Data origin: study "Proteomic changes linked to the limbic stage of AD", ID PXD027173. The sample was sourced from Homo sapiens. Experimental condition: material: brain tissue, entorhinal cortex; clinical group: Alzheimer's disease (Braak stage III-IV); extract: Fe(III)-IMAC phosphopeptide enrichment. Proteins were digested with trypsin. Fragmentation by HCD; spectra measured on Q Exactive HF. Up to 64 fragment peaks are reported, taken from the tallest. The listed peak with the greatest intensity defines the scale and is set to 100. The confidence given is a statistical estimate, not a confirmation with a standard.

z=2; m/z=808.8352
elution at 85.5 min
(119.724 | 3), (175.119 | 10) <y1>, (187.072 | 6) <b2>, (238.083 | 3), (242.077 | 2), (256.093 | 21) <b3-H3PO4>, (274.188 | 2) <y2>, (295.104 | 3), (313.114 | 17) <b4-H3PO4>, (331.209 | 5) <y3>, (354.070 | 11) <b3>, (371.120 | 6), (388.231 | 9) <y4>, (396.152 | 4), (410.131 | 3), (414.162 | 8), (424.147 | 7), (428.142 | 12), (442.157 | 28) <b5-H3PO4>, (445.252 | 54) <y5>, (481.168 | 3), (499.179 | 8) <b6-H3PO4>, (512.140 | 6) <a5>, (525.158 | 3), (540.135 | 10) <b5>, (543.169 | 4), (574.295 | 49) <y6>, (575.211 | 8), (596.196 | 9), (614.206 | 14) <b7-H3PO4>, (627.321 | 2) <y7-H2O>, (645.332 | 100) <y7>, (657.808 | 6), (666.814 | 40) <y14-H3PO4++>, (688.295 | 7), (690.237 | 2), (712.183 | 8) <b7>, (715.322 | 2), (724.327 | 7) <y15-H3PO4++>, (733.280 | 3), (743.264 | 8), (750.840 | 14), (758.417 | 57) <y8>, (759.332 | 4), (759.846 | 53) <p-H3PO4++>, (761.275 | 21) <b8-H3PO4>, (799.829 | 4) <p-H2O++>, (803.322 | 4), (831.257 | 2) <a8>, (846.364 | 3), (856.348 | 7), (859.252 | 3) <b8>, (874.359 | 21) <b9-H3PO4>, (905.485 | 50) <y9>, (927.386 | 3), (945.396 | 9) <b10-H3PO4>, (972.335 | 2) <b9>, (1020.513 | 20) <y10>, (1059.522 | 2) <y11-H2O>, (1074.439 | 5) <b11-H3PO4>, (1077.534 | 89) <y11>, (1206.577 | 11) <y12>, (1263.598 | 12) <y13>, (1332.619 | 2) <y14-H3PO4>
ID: ADS[Phospho]GEGDFLAEGGGVR
ID confidence: 0.99
Lower-ranked matches: nothing close
Modified residues: phosphorylation on S3; Formula: C63H98N19O29P; Calculated mass: 1615.6515 Da; Mass error: +2.7 ppm; Bond coverage: 14 of 15; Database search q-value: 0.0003; Protein match: Fibrinogen alpha chain (FGA, P02671); Termini: one end was not made by the enzyme